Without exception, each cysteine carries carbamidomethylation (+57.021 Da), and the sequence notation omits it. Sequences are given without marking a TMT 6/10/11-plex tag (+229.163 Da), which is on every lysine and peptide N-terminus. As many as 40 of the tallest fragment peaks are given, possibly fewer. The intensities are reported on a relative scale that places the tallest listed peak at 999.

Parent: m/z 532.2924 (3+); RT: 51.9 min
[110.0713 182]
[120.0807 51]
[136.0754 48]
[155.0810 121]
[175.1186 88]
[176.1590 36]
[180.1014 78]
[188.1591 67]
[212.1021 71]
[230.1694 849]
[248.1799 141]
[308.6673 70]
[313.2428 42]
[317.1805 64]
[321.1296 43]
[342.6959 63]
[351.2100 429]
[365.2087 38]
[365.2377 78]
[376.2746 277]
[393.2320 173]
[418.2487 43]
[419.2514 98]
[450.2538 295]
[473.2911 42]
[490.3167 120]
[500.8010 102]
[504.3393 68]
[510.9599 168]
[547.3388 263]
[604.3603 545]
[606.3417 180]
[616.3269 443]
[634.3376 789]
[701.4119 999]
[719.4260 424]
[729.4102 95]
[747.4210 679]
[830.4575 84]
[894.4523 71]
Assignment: YGPSLM[Oxidation]PGGNK 0.99
Modifications: oxidation on M6
Molecular formula: C65[13C]8H117N15[15N]2O20S
Calculated mass: 1593.8591 Da
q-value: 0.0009
Source protein: 6-phosphogluconate dehydrogenase, decarboxylating (Pgd, Q9DCD0)
Protein's organism: Mus musculus
Observed mass: 1593.855 Da
Order not fixed by the main ion series: P3-S4
Labelled peaks:
376.2746  y1
490.3167  y2
547.3388  y3
604.3603  y4
701.4119  y5
351.2100  y5++
393.2320  b1
450.2538  b2
634.3376  b4
747.4210  b5
894.4523  b6
473.2911  y2-NH3
342.6959  y5-NH3++
616.3269  b4-H2O
729.4102  b5-H2O
830.4575  b6-CH4SO
365.2377  a1
606.3417  a4
719.4260  a5
510.9599  p-CH4SO+++
155.0810  internal GP
212.1021  internal PGG
136.0754  Imm-Y
230.1694  whole tag

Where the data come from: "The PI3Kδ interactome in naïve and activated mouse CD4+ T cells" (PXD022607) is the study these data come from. The sample was prepared from Mus musculus. Digestion protease: trypsin. Recorded with HCD fragmentation (instrument: Q Exactive Plus).